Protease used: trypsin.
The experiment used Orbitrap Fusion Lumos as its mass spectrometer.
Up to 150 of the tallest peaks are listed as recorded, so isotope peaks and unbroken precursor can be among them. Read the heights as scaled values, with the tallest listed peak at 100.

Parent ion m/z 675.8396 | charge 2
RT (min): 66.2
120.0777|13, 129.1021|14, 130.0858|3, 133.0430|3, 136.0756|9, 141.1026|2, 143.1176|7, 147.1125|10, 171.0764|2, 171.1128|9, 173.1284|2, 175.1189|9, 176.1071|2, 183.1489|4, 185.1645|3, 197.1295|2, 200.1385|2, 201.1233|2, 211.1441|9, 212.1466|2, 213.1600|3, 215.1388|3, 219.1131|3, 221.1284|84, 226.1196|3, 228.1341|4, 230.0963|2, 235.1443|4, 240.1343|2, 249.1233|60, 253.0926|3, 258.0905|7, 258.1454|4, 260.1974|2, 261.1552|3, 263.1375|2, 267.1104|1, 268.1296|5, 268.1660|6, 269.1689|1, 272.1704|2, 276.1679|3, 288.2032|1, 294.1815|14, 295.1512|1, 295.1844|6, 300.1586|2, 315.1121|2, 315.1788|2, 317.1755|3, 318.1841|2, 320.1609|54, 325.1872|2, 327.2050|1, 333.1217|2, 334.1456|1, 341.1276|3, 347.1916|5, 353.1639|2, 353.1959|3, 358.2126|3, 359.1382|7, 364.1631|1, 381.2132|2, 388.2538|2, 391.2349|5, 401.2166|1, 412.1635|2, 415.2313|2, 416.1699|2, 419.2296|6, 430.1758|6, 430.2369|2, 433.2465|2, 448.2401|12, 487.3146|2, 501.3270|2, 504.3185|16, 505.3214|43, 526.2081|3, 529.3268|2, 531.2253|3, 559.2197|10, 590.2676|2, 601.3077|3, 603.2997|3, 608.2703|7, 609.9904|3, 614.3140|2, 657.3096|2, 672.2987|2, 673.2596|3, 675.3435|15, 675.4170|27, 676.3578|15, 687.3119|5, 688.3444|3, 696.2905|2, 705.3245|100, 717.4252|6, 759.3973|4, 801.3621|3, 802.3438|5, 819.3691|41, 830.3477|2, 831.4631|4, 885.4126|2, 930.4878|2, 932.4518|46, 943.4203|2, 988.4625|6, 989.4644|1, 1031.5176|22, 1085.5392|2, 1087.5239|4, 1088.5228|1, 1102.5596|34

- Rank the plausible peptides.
  TFAVLNPC[Carbamidomethyl]TAEK
P(correct): 0.99

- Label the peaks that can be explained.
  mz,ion
705.3245,y6
221.1284,a2
249.1233,b2
320.1609,b3
932.4518,y8
819.3691,y7
1102.5596,y10
1031.5176,y9
129.1021,y1-H2O
448.2401,y4
559.2197,internal-PC[Carbamidomethyl]TAE
147.1125,y1
171.1128,internal-AV
359.1382,internal-PC[Carbamidomethyl]T
608.2703,y5
258.0905,internal-PC[Carbamidomethyl]
143.1176,internal-AV-CO
419.2296,b4
430.1758,internal-PC[Carbamidomethyl]TA
802.3438,y7-NH3
687.3119,y6-H2O
391.2349,a4
347.1916,y3
228.1341,internal-LN
258.1454,y2-H2O
130.0858,y1-NH3
801.3621,y7-H2O
341.1276,internal-PC[Carbamidomethyl]T-H2O
185.1645,internal-VL-CO
213.1600,internal-VL
219.1131,internal-FA
133.0430,C(cam) immonium
200.1385,internal-LN-CO
230.0963,internal-PC[Carbamidomethyl]-CO
1085.5392,y10-NH3
353.1639,y6²⁺
315.1121,internal-C[Carbamidomethyl]TA-H2O
333.1217,internal-C[Carbamidomethyl]TA
325.1872,internal-LNP
401.2166,b4-H2O
327.2050,internal-VLN

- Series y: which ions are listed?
  y1, y3, y4, y5, y6, y7, y8, y9 and y10.